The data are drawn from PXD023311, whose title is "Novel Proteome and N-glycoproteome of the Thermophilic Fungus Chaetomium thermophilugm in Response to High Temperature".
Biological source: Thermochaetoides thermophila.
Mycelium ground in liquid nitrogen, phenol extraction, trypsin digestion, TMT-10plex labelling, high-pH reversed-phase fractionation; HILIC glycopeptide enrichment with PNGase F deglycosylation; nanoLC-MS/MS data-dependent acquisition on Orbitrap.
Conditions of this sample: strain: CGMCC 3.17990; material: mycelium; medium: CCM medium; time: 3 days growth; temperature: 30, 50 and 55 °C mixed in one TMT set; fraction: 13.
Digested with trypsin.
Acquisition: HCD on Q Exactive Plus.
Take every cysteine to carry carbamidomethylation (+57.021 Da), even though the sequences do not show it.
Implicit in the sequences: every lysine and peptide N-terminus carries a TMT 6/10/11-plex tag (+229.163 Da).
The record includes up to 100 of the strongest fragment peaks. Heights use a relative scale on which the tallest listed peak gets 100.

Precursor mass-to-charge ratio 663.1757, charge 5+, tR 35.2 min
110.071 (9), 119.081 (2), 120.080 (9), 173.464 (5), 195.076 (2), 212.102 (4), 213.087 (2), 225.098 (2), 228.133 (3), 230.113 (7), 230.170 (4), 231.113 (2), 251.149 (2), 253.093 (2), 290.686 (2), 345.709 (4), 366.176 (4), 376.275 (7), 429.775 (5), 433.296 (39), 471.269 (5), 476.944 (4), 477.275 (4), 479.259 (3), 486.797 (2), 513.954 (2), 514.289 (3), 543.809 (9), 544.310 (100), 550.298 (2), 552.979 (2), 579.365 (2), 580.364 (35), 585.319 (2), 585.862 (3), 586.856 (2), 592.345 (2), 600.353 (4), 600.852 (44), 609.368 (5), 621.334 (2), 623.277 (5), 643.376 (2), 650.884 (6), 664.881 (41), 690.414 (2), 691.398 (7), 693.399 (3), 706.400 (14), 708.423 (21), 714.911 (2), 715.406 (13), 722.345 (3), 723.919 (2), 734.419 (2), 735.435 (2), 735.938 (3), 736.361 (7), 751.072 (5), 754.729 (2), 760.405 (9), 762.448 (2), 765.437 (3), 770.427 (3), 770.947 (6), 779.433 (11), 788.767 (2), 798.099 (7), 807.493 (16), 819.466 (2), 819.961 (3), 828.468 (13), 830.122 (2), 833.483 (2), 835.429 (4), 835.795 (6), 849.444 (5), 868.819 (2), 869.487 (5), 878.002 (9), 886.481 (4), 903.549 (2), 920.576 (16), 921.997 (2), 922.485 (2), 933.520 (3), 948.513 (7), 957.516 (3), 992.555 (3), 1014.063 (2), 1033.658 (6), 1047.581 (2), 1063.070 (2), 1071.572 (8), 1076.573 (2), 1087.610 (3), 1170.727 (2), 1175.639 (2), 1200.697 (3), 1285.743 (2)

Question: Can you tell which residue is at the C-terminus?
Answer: K, lysine.

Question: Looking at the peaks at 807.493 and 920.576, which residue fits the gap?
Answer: The distance between the peaks is 113.083, which fits the residue mass of leucine or isoleucine (L/I), 113.084.

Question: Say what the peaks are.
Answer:
- y1, 376.275
- y2, 433.296
- y3, 580.364
- y3++, 290.686
- y4, 708.423
- y5, 807.493
- y6, 920.576
- y7, 1033.658
- y8, 1170.727
- y8++, 585.862
- y9, 1285.743
- y9++, 643.376
- y11++, 735.435
- y12++, 770.947
- y13++, 828.468
- y14++, 878.002
- y16++, 992.555
- b4++, 429.775
- b6++, 486.797
- b7, 1087.610
- b7++, 544.310
- b8, 1200.697
- b8++, 600.852
- b9++, 664.881
- b10++, 715.406
- b11++, 779.433
- b13++, 886.481
- b14++, 921.997
- b15++, 957.516
- b16++, 1014.063
- b17++, 1071.572
- b18+++, 760.405
- b19+++, 798.099
- b20+++, 835.795
- b21+++, 868.819
- y4-H2O, 690.414
- y4-NH3, 691.398
- y6-NH3, 903.549
- y12-NH3++, 762.448
- y13-H2O++, 819.466
- y14-NH3++, 869.487
- y15-NH3++, 933.520
- y17-H2O++, 1047.581
- b10-H2O++, 706.400
- b11-H2O++, 770.427
- b12-H2O++, 819.961
- b15-H2O++, 948.513
- int(QT-H2O), 212.102
- int(DH-CO), 225.098
- int(QV), 228.133
- int(QT), 230.113
- int(HL), 251.149
- int(DH), 253.093
- int(LDH), 366.176
- int(LDHL), 479.259
- Imm-H, 110.071
- Imm-F, 120.080
- cleaved tag, 230.170
- y11++ isotope, 735.938

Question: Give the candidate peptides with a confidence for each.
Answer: AKAEGGDIQTQVDAALDHLLVQFGK
Assignment confidence: secure

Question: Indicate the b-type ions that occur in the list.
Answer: b4, b6, b7, b8, b9, b10, b11, b13, b14, b15, b16, b17, b18, b19, b20 and b21.

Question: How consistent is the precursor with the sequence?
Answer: Using the theoretical m/z of 663.1772, one obtains an error of -2.2 ppm.

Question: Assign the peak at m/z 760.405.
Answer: The ion b18+++ accounts for m/z 760.405: the first 18 residues (AKAEGGDIQTQVDAALDH), charge 3+.

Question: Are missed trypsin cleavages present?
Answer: 1, located after K2.